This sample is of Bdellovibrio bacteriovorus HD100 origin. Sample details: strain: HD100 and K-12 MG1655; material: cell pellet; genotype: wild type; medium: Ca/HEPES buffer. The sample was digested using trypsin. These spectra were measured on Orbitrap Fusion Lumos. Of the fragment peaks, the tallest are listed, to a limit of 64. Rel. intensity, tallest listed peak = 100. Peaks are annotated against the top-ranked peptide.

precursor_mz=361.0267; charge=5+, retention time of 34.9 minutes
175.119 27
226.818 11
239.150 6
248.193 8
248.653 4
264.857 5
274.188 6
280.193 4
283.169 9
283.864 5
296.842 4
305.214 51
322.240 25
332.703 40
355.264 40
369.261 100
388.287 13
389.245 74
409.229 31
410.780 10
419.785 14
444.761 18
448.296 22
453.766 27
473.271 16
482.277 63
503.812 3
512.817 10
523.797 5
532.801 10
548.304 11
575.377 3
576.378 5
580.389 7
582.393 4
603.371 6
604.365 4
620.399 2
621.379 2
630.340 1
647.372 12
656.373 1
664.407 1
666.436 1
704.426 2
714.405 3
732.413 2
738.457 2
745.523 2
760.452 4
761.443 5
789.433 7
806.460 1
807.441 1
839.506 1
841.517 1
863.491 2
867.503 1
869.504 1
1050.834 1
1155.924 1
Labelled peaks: y1 175.12 | y3 409.23 | y4^2 283.17 | y5^2 332.70 | y6^2 389.25 | y7^2 453.77 | y8^2 482.28 | y9^2 532.80 | b1^2 369.26 | b2^2 419.79 | b3^2 448.30 | b4^2 512.82 | y4-17 548.30 | y5-17 647.37 | y6-17 760.45 | y7-18^2 444.76 | y8-18^2 473.27 | y9-18^2 523.80 | b2-18^2 410.78 | b4-18^2 503.81 | tag ion 305.21
Peptide matches: {"[+304.2071]-K[+304.2071]TGELVRPHR": "99%"}
PTMs: a TMTpro tag on the N-terminus and a TMTpro tag on K1 | Chemical formula: C67[13C]14H139N21[15N]4O20 | Calculated monoisotopic mass: 1800.0979 Da | Precursor mass error: -0.5 ppm | Share of listed intensity explained: 74% | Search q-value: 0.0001 | Species: Bdellovibrio bacteriovorus | Neutral mass: 1800.097 Da | Residues the ladder does not order: P8-H9